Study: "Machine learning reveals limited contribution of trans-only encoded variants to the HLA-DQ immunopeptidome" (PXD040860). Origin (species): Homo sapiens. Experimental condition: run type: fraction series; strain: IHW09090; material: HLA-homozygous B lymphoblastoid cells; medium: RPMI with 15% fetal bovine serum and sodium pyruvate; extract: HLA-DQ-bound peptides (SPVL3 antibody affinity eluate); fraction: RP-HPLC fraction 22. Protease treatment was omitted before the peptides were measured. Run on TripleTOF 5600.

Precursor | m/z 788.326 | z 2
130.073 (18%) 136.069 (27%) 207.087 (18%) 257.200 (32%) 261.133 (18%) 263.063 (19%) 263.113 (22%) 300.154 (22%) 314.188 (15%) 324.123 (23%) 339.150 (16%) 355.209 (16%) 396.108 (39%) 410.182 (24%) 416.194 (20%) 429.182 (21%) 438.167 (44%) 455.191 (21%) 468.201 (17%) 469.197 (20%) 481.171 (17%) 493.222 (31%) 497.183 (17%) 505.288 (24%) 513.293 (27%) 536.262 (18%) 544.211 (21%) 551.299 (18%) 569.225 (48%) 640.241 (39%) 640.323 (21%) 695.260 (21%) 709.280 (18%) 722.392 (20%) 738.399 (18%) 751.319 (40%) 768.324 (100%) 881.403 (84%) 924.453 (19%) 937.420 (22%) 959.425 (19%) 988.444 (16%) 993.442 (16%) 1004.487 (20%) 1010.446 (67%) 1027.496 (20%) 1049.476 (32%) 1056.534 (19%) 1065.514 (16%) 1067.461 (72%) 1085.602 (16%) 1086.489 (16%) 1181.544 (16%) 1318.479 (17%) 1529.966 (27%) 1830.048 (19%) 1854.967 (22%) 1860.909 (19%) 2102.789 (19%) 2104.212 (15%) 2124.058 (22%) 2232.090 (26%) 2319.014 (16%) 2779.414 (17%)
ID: NADHMAQIEGLM[Oxidation]DD (confident)
Bonds covered: 8 of 13 | Protein match: Hypoxia up-regulated protein 1 (HYOU1, Q9Y4L1) | Protein's organism: Homo sapiens | Observed mass: 1574.637 Da
Peaks accounted for: 396.11: y3, 695.26: y6, 438.17: b4, 569.23: b5, 640.24: b6, 768.32: b7, 881.40: b8, 1010.45: b9, 1067.46: b10, 410.18: a4